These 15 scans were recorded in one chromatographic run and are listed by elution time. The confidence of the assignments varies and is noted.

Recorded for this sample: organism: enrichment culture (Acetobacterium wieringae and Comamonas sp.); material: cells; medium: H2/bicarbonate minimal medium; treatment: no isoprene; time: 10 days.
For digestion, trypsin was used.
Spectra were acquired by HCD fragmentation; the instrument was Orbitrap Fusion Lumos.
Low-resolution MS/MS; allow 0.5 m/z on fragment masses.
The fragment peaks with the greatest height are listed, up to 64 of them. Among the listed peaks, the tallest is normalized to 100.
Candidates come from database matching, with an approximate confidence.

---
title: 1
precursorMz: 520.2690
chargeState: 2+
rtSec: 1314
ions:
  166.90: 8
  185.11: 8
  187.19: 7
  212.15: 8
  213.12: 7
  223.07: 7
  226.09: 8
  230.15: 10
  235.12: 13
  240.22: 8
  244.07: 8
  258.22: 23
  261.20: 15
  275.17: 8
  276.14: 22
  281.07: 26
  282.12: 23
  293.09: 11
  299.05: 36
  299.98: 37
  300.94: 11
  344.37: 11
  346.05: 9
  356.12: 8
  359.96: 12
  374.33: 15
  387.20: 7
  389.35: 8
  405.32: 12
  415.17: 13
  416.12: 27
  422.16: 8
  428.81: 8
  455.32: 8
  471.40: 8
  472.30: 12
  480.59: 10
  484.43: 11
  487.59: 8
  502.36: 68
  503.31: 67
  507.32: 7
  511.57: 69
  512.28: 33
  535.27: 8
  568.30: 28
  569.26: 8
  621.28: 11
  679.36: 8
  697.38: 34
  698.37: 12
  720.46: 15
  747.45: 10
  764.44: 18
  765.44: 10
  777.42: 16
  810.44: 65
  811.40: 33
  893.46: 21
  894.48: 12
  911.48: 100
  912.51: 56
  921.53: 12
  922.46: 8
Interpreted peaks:
ion	m/z
y7	911.48
prec-H2O++	511.57
y6	810.44
y7 isotope	912.51
y5	697.38
y6 isotope	811.40
y4	568.30
y2-H2O	258.22
y2	276.14
b7	893.46
b6	764.44
y5 isotope	698.37
y3	405.32
b4	472.30
b6 isotope	765.44
b2	230.15
b6-NH3	747.45
b4-NH3	455.32
y4 isotope	569.26
b2-H2O	212.15
y5-H2O	679.36
y3-H2O	387.20
Candidates, best first:
1. KTIEYEEK	0.99

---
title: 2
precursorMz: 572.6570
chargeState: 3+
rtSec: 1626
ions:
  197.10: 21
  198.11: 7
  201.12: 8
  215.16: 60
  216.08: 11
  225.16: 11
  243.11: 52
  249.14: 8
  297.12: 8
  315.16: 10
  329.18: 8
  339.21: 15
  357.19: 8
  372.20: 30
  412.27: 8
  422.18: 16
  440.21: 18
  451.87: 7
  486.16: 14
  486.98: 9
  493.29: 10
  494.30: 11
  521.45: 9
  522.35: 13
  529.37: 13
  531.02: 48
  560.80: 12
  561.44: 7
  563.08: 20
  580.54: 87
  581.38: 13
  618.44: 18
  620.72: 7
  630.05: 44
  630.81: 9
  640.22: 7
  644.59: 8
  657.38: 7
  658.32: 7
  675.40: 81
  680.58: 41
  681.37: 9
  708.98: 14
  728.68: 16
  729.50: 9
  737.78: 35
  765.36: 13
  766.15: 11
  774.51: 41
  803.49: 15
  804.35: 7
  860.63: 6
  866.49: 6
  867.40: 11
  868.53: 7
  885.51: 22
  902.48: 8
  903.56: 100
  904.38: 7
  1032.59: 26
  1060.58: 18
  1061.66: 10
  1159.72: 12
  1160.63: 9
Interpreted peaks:
ion	m/z
y11++	580.54
a2	215.16
b2	243.11
y10++	531.02
y12++	630.05
y13++	680.58
y14++	737.78
y5	618.44
b4-H2O	440.21
y10	1060.58
y7	803.49
b3-H2O	339.21
y11	1159.72
b2-H2O	225.16
y10 isotope	1061.66
y11 isotope	1160.63
y8	902.48
a3	329.18
y7 isotope	804.35
y8++	451.87
Candidates, best first:
1. ELNTVVGTVGKDEVKK	0.98

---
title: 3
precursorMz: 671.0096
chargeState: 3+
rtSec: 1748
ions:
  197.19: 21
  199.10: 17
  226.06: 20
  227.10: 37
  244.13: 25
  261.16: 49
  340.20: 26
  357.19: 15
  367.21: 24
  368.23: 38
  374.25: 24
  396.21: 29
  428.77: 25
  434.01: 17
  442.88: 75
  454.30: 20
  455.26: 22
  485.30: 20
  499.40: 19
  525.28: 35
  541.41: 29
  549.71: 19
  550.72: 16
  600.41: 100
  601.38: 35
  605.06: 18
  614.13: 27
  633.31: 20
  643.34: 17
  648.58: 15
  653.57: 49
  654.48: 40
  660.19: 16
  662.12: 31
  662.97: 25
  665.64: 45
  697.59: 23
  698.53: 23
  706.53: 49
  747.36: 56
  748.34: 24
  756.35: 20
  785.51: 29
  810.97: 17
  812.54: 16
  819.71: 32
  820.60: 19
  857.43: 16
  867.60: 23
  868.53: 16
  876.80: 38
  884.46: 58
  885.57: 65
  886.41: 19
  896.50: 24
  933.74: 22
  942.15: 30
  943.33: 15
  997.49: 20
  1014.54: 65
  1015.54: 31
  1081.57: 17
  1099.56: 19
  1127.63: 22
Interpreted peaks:
ion	m/z
y5	600.41
b7++	442.88
y15++	885.57
y9	1014.54
b7	884.46
b6	747.36
y2	261.16
b12++	706.53
y5 isotope	601.38
b14++	819.71
y9 isotope	1015.54
y16++	942.15
y7	785.51
b10++	614.13
y2-NH3	244.13
y3	374.25
b9+++	367.21
y8-NH3	896.50
b6 isotope	748.34
b12-H2O++	697.59
y10	1127.63
y11++	633.31
b4	485.30
b8	997.49
b8++	499.40
b9++	549.71
b10-H2O++	605.06
y3-NH3	357.19
Candidates, best first:
1. KIENFDHLTQNAPEINK	0.99

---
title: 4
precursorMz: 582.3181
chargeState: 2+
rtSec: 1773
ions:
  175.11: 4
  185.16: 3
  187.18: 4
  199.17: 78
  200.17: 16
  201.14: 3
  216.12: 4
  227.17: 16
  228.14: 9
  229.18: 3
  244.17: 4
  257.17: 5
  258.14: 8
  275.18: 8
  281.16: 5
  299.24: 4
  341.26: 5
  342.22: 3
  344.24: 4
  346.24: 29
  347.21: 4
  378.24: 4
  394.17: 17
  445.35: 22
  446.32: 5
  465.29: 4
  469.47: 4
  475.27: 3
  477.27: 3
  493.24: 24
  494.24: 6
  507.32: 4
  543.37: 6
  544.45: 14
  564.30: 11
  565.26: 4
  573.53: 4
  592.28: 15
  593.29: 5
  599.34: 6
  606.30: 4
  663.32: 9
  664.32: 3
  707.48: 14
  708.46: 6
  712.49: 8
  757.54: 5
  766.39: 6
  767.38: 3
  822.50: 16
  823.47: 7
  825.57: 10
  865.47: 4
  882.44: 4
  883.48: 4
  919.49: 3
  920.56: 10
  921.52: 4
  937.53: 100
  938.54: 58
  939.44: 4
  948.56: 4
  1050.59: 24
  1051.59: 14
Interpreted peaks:
ion	m/z
y8	937.53
a2	199.17
y8 isotope	938.54
y3	346.24
y9	1050.59
y4	445.35
y7	822.50
b2	227.17
y5	544.45
y6	707.48
y9 isotope	1051.59
y8-NH3	920.56
y2	275.18
y2-NH3	258.14
y7 isotope	823.47
y6 isotope	708.46
y2-H2O	257.17
y4 isotope	446.32
y8-NH3 isotope	921.52
y8-H2O	919.49
b3	342.22
Candidates, best first:
1. IIDDYVVAQK	0.99

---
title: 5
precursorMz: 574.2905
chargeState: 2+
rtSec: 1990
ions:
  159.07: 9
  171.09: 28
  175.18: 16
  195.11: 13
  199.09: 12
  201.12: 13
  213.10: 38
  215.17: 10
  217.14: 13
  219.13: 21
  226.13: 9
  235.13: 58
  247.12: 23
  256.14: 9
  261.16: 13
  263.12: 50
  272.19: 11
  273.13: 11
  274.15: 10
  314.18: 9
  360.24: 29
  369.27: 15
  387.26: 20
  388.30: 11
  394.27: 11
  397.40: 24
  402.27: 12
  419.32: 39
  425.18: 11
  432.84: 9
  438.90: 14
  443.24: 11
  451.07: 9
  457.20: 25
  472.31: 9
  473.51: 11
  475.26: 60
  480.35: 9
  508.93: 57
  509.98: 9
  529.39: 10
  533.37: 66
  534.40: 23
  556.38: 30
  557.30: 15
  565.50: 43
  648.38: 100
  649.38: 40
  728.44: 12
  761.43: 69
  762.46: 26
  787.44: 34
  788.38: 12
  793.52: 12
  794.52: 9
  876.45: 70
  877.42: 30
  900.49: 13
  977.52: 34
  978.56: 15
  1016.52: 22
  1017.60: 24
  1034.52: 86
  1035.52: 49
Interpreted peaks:
ion	m/z
y5	648.38
y9	1034.52
y7	876.45
y6	761.43
y4	533.37
y9 isotope	1035.52
prec-H2O++	565.50
y5 isotope	649.38
y3	419.32
y8	977.52
y7 isotope	877.42
b2	171.09
y6 isotope	762.46
y4 isotope	534.40
y9-H2O	1016.52
b4	387.26
y1	175.18
y8 isotope	978.56
b4-H2O	369.27
y7++	438.90
y3-NH3	402.27
b3	272.19
a5	472.31
Candidates, best first:
1. LGTDIDNPFR	0.99

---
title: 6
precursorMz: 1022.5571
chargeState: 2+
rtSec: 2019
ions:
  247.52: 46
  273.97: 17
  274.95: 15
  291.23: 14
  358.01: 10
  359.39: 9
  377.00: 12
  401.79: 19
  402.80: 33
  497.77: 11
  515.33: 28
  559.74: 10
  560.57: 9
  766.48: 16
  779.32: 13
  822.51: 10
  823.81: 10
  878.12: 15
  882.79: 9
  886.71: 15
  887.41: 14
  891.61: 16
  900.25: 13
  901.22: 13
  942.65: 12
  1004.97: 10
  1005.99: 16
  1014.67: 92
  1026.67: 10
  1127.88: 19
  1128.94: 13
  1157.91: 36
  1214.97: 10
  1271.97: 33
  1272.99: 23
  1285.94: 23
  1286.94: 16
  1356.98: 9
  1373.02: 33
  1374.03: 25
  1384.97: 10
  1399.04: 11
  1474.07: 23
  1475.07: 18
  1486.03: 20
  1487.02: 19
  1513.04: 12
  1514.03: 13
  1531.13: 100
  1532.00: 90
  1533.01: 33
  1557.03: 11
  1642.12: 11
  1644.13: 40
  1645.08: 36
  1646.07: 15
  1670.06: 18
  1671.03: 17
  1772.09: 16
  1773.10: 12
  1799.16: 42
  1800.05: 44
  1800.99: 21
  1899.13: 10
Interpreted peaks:
ion	m/z
y15	1531.13
y15 isotope	1532.00
b18 isotope	1800.05
b18	1799.16
y16	1644.13
y16 isotope	1645.08
y13	1373.02
y12	1271.97
y13 isotope	1374.03
y12 isotope	1272.99
y14	1474.07
b15	1486.03
y10	1127.88
b15 isotope	1487.02
b17	1670.06
y14 isotope	1475.07
b17 isotope	1671.03
y17	1772.09
y17++	886.71
b18++	900.25
y10 isotope	1128.94
y15-NH3	1514.03
b16++	779.32
y15-H2O	1513.04
y17 isotope	1773.10
b16	1557.03
a17	1642.12
y5	559.74
y11	1214.97
b14	1356.98
Candidates, best first:
1. SGQQLGTTGSGLRLEALEVK	0.99

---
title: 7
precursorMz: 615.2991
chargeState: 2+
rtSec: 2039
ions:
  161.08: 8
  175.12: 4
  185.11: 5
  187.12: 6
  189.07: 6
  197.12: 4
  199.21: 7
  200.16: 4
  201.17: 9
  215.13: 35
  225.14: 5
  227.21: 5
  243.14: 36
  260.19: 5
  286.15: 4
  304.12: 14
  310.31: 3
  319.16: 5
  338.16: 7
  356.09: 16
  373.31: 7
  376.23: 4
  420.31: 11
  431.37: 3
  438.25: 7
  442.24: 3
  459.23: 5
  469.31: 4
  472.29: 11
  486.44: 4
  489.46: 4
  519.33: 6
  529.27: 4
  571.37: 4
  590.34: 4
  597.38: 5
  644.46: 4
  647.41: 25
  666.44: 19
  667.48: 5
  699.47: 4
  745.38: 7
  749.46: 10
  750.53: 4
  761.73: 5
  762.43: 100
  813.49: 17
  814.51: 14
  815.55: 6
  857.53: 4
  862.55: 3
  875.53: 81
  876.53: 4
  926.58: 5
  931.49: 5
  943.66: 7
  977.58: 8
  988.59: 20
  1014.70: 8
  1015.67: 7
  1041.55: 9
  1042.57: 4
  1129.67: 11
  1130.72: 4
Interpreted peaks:
ion	m/z
y6	666.44
y7	813.49
b3	304.12
y4	420.31
y9	1041.55
y2-NH3	201.17
a2	161.08
y5	519.33
b2	189.07
y8	926.58
y5++	260.19
y3	319.16
y6 isotope	667.48
y9 isotope	1042.57
b3-H2O	286.15
Candidates, best first:
1. GMDIM[+15.9949]FVTTAK	0.90

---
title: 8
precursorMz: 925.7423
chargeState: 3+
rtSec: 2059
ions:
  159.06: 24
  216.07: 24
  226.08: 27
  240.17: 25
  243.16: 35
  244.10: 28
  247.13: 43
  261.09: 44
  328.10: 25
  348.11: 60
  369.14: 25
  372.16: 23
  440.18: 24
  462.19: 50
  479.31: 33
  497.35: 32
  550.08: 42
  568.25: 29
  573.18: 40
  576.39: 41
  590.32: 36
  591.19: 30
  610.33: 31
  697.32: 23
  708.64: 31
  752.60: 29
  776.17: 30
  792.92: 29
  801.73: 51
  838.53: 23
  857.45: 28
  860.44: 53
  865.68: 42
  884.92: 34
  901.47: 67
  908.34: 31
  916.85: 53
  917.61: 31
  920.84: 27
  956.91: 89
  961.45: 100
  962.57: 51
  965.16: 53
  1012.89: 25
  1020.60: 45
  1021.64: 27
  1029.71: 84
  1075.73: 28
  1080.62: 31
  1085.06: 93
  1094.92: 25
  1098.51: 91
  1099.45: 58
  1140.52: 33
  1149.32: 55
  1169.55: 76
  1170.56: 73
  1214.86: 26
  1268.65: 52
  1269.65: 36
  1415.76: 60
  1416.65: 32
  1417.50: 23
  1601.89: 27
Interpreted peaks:
ion	m/z
y8	961.45
y9	1098.51
y17++	1029.71
y10	1169.55
y12	1415.76
b3	348.11
y9 isotope	1099.45
y7	860.44
y16++	965.16
y11	1268.65
y8 isotope	962.57
y13++	801.73
b4	462.19
y2	261.09
b2	247.13
y14++	865.68
b5-NH3	573.18
y11 isotope	1269.65
b5	590.32
y2-H2O	243.16
y12 isotope	1416.65
y12++	708.64
y5	610.33
b15++	908.34
y13	1601.89
y20++	1214.86
immonium W	159.06
y3-H2O	372.16
y6	697.32
Candidates, best first:
1. MDTNQQEQAQWFVAHTYSGYENK	0.99

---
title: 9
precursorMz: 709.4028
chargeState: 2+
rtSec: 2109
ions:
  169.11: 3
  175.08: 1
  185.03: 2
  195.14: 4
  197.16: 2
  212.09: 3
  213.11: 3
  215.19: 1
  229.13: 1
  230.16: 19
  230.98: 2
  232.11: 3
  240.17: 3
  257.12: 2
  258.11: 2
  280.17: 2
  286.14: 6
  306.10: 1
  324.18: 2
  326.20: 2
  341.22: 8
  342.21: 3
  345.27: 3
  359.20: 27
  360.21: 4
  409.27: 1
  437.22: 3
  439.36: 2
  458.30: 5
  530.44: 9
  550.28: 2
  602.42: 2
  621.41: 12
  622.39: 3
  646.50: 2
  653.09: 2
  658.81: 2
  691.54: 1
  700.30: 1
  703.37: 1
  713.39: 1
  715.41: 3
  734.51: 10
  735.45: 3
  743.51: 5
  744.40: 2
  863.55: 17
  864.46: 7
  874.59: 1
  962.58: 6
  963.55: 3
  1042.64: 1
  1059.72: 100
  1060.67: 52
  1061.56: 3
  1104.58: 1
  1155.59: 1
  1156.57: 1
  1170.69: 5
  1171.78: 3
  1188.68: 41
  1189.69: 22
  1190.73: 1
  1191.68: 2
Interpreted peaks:
ion	m/z
y9	1059.72
y9 isotope	1060.67
y10	1188.68
b3	359.20
y10 isotope	1189.69
b2	230.16
y7	863.55
y5	621.41
y6	734.51
y9++	530.44
b3-H2O	341.22
y7 isotope	864.46
y8	962.58
y10-H2O	1170.69
y4	458.30
b3 isotope	360.21
b2-NH3	213.11
y3	345.27
y10-H2O isotope	1171.78
b2-H2O	212.09
y5 isotope	622.39
y6 isotope	735.45
y8 isotope	963.55
y2	232.11
b4-NH3	439.36
y11++	658.81
Candidates, best first:
1. TKEPVELYLLGR	0.99

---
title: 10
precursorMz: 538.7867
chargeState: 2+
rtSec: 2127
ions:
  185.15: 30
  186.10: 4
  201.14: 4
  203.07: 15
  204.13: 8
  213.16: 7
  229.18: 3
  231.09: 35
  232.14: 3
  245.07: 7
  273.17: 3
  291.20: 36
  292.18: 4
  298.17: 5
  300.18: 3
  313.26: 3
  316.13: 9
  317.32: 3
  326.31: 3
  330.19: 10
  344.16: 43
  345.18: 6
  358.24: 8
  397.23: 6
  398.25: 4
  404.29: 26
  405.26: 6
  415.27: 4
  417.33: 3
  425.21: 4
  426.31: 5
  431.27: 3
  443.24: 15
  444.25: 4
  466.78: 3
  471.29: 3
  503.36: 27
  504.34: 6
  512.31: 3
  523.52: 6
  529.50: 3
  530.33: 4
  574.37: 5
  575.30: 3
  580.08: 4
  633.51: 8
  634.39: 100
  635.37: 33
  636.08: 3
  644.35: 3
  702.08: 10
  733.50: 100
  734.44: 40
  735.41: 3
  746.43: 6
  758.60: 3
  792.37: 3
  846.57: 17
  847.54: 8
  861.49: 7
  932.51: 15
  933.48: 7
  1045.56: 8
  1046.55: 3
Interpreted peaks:
ion	m/z
y7	733.50
y6	634.39
b3	344.16
y7 isotope	734.44
y3	291.20
b2	231.09
y6 isotope	635.37
y5	503.36
y4	404.29
y8	846.57
b4	443.24
a2	203.07
a3	316.13
y8 isotope	847.54
y2	204.13
b2-H2O	213.16
y5 isotope	504.34
y4 isotope	405.26
b5	574.37
b4-H2O	425.21
b4 isotope	444.25
a4	415.27
b3-H2O	326.31
y3-H2O	273.17
Candidates, best first:
1. DDIVMVISGK	0.99

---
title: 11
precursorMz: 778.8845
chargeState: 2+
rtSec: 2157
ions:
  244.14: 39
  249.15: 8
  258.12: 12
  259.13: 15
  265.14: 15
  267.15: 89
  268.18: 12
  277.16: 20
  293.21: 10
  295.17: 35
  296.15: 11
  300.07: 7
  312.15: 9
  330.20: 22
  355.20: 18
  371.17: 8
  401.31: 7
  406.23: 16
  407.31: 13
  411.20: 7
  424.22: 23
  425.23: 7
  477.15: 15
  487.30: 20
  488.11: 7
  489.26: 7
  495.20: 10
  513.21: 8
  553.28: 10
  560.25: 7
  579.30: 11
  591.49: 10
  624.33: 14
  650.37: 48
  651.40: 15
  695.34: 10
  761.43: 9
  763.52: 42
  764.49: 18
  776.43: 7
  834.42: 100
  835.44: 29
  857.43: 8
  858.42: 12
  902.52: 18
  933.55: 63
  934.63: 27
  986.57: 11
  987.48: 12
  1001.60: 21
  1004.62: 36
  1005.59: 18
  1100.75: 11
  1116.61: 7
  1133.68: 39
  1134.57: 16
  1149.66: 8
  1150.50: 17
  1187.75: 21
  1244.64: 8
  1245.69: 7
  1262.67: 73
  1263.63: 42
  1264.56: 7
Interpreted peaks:
ion	m/z
y7	834.42
a2	267.15
y11	1262.67
y8	933.55
y5	650.37
y11 isotope	1263.63
y6	763.52
y10	1133.68
y2	244.14
y9	1004.62
b2	295.17
y7 isotope	835.44
y8 isotope	934.63
b3	424.22
b2-H2O	277.16
y4	487.30
y6 isotope	764.49
y3-H2O	355.20
y9 isotope	1005.59
y10 isotope	1134.57
b3-H2O	406.23
y5 isotope	651.40
b5	624.33
y9-H2O	986.57
b4	553.28
a6	695.34
y11-H2O	1244.64
b3 isotope	425.23
b7-H2O	776.43
y4 isotope	488.11
y10-NH3	1116.61
Candidates, best first:
1. FFEEAVALYNEPK	0.99

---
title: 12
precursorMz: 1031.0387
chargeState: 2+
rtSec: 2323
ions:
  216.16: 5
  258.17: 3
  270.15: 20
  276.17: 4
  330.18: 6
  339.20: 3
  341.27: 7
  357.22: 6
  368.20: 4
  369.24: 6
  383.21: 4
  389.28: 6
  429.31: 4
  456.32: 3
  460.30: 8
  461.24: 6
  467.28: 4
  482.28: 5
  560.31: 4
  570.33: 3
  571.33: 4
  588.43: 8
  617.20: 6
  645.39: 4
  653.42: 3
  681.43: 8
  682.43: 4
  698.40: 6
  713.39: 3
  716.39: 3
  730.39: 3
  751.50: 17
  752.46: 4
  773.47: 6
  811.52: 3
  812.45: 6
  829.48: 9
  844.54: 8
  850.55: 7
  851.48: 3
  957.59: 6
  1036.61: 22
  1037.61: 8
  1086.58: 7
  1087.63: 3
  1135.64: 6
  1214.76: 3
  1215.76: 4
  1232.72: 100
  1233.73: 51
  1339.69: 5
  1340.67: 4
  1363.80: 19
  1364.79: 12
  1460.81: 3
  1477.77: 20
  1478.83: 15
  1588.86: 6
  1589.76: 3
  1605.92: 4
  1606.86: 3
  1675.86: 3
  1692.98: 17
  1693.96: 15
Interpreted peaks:
ion	m/z
y11	1232.72
y11 isotope	1233.73
y9	1036.61
b3	270.15
y13	1477.77
y12	1363.80
y15	1692.98
y6	751.50
y15 isotope	1693.96
y13 isotope	1478.83
y12 isotope	1364.79
b8	829.48
y4	460.30
y9 isotope	1037.61
b7-NH3	681.43
y5	588.43
y7	850.55
a4	341.27
b4	369.24
y3	389.28
y14-NH3	1588.86
y10	1135.64
b7	698.40
b8-NH3	812.45
y6 isotope	752.46
y14	1605.92
y11-NH3	1215.76
y5-NH3	571.33
y2	276.17
b8-H2O	811.52
y11-H2O	1214.76
y5-H2O	570.33
y2-H2O	258.17
y13-NH3	1460.81
y14-NH3 isotope	1589.76
y15-NH3	1675.86
y7 isotope	851.48
y14 isotope	1606.86
b5	456.32
Candidates, best first:
1. LGVVSQNMPVGEVYQALEK	0.99

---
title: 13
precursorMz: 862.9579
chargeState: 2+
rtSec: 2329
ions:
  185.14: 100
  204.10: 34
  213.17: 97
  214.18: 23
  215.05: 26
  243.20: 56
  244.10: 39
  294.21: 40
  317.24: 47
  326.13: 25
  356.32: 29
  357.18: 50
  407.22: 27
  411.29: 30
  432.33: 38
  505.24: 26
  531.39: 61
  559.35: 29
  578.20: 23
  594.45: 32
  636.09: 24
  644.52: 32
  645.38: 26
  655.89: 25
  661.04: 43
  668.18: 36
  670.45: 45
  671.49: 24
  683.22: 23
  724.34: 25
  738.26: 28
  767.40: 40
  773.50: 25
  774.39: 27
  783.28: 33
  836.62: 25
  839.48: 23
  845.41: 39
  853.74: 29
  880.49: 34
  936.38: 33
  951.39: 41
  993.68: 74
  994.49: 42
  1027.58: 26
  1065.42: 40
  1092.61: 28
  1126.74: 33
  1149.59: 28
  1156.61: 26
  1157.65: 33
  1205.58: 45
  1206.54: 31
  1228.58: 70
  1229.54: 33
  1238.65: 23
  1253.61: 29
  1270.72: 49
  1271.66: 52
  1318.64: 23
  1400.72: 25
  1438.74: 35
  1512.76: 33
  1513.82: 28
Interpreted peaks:
ion	m/z
a2	185.14
b2	213.17
y9	993.68
y5	531.39
y11	1270.72
y3	317.24
y9 isotope	994.49
y4	432.33
y2	204.10
y8	936.38
y13	1512.76
y6	644.52
y11-NH3	1253.61
y13 isotope	1513.82
y10	1156.61
y7	773.50
y11++	636.09
Candidates, best first:
1. VILENYGYEIVDLGK	0.99

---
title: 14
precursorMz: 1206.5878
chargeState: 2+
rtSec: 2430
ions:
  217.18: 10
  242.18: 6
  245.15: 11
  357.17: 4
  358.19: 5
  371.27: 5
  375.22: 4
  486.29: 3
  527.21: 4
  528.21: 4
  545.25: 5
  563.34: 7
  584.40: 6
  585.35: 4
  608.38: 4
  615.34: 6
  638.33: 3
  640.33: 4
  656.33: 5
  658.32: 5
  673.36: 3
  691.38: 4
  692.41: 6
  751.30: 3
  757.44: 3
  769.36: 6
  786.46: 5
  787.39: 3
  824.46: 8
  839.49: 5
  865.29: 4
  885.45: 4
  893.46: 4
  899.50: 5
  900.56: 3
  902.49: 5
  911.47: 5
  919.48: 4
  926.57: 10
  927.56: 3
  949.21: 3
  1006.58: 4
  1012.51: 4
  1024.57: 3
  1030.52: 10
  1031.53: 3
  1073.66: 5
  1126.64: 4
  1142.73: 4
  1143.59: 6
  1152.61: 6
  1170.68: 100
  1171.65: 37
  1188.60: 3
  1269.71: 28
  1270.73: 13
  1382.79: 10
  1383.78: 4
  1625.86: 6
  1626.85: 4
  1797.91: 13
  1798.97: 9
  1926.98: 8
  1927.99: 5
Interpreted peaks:
ion	m/z
y10	1170.68
y10 isotope	1171.65
y11	1269.71
y11 isotope	1270.73
y16	1797.91
b2	245.15
y8	926.57
y12	1382.79
a2	217.18
b9	1030.52
y16 isotope	1798.97
y17	1926.98
y5	563.34
y10-H2O	1152.61
b10	1143.59
y6	692.41
b7-H2O	769.36
b5	615.34
y2-H2O	242.18
y14	1625.86
y7	839.49
b3	358.19
y9	1073.66
y17 isotope	1927.99
y16++	899.50
b8	902.49
y12 isotope	1383.78
b10-NH3	1126.64
b9-H2O	1012.51
b8-NH3	885.45
y14 isotope	1626.85
b4	486.29
b9 isotope	1031.53
y8 isotope	927.56
b7	787.39
Candidates, best first:
1. MIIQEGDDQIVPFSFETDSIK	0.99

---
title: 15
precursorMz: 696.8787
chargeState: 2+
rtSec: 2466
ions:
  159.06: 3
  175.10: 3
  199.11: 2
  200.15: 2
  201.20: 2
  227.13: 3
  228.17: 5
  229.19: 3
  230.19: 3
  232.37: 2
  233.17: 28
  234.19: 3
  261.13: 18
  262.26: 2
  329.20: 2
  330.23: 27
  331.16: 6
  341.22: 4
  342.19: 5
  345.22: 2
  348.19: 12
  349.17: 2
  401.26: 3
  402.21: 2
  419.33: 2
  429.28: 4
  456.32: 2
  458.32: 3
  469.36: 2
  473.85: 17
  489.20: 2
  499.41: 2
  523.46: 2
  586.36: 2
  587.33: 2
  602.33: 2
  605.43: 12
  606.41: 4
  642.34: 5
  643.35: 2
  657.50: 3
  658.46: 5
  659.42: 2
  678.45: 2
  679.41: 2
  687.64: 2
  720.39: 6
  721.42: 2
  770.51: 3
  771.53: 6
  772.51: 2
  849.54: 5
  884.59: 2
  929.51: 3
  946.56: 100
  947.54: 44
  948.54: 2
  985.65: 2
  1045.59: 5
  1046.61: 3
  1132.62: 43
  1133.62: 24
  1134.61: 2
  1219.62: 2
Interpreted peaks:
ion	m/z
y8	946.56
y8 isotope	947.54
y10	1132.62
a2	233.17
b3-H2O	330.23
y10 isotope	1133.62
b2	261.13
y8++	473.85
y5	605.43
b3	348.19
y6	720.39
y9	1045.59
y7	849.54
y5 isotope	606.41
b4-H2O	429.28
y9 isotope	1046.61
y4	458.32
b7-H2O	770.51
y1	175.10
y8-NH3	929.51
y5-H2O	587.33
y6 isotope	721.42
a4	419.33
y3	345.22
Candidates, best first:
1. FISVPEDFLLGR	0.65
2. FISVPEDFLIGR	0.30
These differ only by I and L, which have the same mass.